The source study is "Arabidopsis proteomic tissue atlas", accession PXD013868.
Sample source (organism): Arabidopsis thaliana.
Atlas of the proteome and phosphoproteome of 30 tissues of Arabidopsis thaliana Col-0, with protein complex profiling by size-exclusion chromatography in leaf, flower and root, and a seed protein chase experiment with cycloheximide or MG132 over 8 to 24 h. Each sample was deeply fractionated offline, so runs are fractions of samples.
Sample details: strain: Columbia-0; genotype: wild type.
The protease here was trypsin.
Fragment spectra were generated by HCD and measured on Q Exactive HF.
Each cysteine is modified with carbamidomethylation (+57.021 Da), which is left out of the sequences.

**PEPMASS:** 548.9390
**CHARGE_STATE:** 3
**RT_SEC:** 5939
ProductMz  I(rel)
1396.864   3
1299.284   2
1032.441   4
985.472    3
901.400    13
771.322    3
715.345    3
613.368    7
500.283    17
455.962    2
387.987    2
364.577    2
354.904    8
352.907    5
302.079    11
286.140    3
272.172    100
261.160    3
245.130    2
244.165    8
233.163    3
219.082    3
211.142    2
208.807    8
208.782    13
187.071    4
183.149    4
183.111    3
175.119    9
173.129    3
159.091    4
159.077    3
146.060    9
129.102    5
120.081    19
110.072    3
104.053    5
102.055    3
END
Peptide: GEWKDAVDMILDPR
How sure: 0.90
Share of listed intensity explained: 57%; Backbone bonds with an ion: 6 of 13; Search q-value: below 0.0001
Ion assignments: 175.119 y(1) | 272.172 y(2) | 500.283 y(4) | 613.368 y(5) | 187.071 b(2) | 901.400 b(8) | 1032.441 b(9) | 159.077 a(2) | 245.130 internal MI | 286.140 internal DAV | 102.055 E immonium | 104.053 M immonium | 159.091 W immonium